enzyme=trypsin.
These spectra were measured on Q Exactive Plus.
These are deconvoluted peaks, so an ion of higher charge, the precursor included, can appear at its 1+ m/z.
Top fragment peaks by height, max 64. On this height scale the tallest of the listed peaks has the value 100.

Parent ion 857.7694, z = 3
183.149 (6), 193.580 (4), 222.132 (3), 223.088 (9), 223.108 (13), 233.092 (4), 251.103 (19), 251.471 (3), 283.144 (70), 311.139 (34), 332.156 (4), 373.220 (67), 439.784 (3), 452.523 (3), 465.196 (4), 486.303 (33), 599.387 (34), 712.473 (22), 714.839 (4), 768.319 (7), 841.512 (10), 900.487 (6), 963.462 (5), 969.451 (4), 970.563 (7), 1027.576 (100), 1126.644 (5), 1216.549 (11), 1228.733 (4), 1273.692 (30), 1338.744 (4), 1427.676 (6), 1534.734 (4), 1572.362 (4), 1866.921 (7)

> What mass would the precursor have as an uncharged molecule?
The neutral mass is 2570.286 Da, from (m/z − 1.00728) × 3.

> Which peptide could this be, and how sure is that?
YSVDDSAEHLVQTVGEELLIPTR (confidence 0.99)

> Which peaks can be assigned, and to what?
223.11: a2, 233.09: b2-H2O, 251.10: b2, 332.16: b3-H2O, 373.22: y3, 465.20: b4, 486.30: y4, 599.39: y5, 712.47: y6, 841.51: y7, 970.56: y8, 1027.58: y9, 1126.64: y10, 1216.55: b11

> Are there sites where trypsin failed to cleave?
There are none.

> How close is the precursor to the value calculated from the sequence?
The deviation from the calculated m/z of 857.7694 is 0.0 ppm.